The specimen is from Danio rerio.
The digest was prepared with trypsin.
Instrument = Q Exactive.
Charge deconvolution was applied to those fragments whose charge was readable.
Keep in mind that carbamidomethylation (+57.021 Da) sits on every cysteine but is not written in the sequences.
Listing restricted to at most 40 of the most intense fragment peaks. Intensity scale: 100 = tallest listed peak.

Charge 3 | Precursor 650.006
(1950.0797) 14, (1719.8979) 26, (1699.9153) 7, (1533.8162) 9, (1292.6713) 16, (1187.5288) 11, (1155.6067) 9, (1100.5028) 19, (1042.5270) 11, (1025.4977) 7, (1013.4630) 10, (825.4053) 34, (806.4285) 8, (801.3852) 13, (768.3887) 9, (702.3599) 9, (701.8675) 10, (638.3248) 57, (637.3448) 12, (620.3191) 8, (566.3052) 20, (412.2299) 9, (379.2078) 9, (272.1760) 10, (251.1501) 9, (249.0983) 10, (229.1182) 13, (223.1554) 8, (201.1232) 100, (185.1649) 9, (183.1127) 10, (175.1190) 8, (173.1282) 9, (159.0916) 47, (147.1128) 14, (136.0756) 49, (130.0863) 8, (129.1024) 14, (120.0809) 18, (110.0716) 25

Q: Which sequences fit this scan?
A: DIWIQHIQLYPEAGHK, 99%

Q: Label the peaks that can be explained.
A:
mz,ion
110.0716,imm(H)
129.1024,y1-H2O+
130.0863,y1-NH3+
136.0756,imm(Y)
147.1128,y1+
159.0916,imm(W)
201.1232,a2+
223.1554,internal HI-CO
229.1182,b2+
251.1501,internal HI
379.2078,internal IQH
412.2299,y4+
620.3191,y6-H2O+
638.3248,y6+
701.8675,y12-H2O++
702.3599,y12-NH3++
801.3852,y7+
1025.4977,y9-NH3+
1042.5270,y9+
1155.6067,y10+
1292.6713,y11+
1533.8162,y13+
1719.8979,y14+

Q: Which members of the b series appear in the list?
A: b2.

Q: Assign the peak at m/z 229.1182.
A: For m/z 229.1182, the assignment is b2+: the first 2 residues (DI), charge 1+.